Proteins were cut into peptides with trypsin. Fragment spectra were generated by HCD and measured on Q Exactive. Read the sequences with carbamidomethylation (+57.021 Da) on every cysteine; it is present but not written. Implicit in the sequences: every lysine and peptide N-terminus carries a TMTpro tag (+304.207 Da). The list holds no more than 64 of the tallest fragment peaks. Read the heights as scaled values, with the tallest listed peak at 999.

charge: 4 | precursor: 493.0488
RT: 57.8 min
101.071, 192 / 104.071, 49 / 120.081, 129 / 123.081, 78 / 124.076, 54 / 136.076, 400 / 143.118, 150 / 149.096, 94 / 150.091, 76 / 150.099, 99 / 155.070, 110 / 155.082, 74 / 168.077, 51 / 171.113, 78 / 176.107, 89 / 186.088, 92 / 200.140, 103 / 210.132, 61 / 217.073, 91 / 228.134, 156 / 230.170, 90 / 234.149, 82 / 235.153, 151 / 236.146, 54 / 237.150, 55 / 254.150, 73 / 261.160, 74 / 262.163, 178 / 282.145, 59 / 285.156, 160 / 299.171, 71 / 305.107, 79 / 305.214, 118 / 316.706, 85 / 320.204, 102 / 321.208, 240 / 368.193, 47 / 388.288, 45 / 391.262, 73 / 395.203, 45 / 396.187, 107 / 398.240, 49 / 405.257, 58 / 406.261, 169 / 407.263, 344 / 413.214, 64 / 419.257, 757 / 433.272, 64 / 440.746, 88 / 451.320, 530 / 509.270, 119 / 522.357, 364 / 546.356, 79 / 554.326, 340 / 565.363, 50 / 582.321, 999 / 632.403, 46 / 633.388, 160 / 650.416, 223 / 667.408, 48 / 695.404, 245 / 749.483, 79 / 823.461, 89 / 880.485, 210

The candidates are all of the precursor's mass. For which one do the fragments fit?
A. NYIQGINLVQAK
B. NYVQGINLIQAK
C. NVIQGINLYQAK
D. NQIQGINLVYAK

NYIQGINLVQAK (A). Matched ions (b and y): 9 for A, 5 for B, 4 for C and 3 for D.

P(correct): 0.99
Fragment annotation: imm Q 101.071 | imm Y 136.076 | internal GI-CO 143.118 | internal GI 171.113 | internal QG 186.088 | internal IN-CO 200.140 | internal IN 228.134 | internal GIN 285.156 | internal IQG 299.171 | cleaved tag 305.214 | a1 391.262 | internal GINL 398.240 | internal QGIN 413.214 | b1 419.257 | y1 451.320 | y2 522.357 | a2 554.326 | b2 582.321 | y3-H2O 632.403 | y3-NH3 633.388 | y3 650.416 | a3 667.408 | b3 695.404 | y4 749.483 | b4 823.461 | b5 880.485